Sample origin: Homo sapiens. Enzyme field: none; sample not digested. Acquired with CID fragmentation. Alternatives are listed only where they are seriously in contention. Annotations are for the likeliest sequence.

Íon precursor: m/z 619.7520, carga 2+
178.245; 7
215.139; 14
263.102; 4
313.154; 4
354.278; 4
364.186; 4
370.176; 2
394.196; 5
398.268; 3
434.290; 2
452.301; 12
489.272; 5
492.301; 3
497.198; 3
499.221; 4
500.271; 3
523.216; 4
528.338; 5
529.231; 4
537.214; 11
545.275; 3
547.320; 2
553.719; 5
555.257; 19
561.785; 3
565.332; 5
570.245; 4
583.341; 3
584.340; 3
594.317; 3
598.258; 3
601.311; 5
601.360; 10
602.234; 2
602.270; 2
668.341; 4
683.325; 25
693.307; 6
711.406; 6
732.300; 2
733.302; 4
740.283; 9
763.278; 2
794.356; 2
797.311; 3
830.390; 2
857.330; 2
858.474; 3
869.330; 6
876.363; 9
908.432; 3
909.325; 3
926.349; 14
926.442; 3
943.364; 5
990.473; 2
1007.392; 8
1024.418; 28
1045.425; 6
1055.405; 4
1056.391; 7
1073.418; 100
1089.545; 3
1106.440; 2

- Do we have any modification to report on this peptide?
  Yes; cyclisation to pyroglutamate on the N-terminus.

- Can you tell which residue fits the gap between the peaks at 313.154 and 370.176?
  The spacing comes out at 57.022. That corresponds to glycine (G), residue mass 57.021.

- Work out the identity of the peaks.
  313.15 y2 +FF; 370.18 y3 +G; 499.22 y4 +E; 857.33 y7 +DNE; 497.20 b5; 740.28 b7 +NE; 869.33 b8 +E; 926.35 b9 +G; 1073.42 b10 +F; 909.33 b9-NH3; 1055.41 b10-H2O; 1056.39 b10-NH3; 1045.43 a10

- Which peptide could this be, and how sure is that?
  [-17.0265]-QGVNDNEEGFF (99%)